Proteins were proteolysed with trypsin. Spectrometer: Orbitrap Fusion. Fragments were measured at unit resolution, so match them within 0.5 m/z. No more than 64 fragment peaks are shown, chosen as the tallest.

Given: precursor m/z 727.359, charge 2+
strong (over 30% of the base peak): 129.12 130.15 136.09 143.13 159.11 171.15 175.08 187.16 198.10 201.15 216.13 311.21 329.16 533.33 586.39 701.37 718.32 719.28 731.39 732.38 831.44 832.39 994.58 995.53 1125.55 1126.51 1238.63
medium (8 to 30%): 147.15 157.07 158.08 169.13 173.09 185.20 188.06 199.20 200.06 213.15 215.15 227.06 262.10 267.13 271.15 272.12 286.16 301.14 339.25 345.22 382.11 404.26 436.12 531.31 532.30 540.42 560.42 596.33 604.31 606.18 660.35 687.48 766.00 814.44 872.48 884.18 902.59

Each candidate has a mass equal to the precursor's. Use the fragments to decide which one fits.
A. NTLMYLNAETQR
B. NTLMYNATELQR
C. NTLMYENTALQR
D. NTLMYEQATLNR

A: NTLMYLNAETQR. Matched b and y ions per candidate: 11 for A, 7 for B, 7 for C and 7 for D.

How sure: very strong
Peak labels: y1 at 175.08 | y3 at 404.26 | y4 at 533.33 | y5 at 604.31 | y7 at 831.44 | y8 at 994.58 | y9 at 1125.55 | y10 at 1238.63 | b2 at 216.13 | b3 at 329.16 | y1-H2O at 157.07 | y2-NH3 at 286.16 | y7-NH3 at 814.44 | b2-H2O at 198.10 | b3-H2O at 311.21 | b5-NH3 at 606.18 | a3 at 301.14 | immonium Y at 136.09 | y7 isotope at 832.39 | y8 isotope at 995.53 | y9 isotope at 1126.51